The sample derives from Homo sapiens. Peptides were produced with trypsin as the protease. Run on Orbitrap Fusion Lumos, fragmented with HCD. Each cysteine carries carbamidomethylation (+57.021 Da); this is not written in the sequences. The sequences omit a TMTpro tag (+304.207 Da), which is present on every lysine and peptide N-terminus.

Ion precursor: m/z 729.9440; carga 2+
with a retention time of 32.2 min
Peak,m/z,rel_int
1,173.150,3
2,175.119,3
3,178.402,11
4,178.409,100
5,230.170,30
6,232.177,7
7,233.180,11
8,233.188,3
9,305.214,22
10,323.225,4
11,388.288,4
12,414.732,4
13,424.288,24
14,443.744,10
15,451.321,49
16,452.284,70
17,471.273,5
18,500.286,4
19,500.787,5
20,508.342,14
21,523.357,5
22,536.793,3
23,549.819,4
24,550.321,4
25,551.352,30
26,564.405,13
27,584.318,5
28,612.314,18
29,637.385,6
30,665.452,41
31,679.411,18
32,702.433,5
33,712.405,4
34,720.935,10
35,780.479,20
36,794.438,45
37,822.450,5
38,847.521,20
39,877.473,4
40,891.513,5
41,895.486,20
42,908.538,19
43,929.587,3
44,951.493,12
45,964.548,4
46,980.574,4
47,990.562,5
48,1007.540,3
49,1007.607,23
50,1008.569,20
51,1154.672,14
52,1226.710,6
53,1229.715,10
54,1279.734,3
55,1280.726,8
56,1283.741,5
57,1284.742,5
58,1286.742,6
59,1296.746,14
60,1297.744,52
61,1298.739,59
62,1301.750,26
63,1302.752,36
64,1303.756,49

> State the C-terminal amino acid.
Lysine, K.

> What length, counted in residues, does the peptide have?
It has 7 residues.

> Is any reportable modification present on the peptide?
No, none to report.

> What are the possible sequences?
{"FVQDTLK": "very strong, 99%"}

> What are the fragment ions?
451.32: y1 +K; 564.41: y2 +L; 665.45: y3 +T; 780.48: y4 +D; 908.54: y5 +Q; 1007.61: y6 +V; 452.28: b1 +F; 551.35: b2 +V; 679.41: b3 +Q; 794.44: b4 +D; 895.49: b5 +T; 1008.57: b6 +L; 891.51: y5-17; 877.47: b5-18; 990.56: b6-18; 424.29: a1; 523.36: a2; 980.57: a6; 720.94: precursor-18^2+; 305.21: tag ion

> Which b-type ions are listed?
b1, b2, b3, b4, b5 and b6.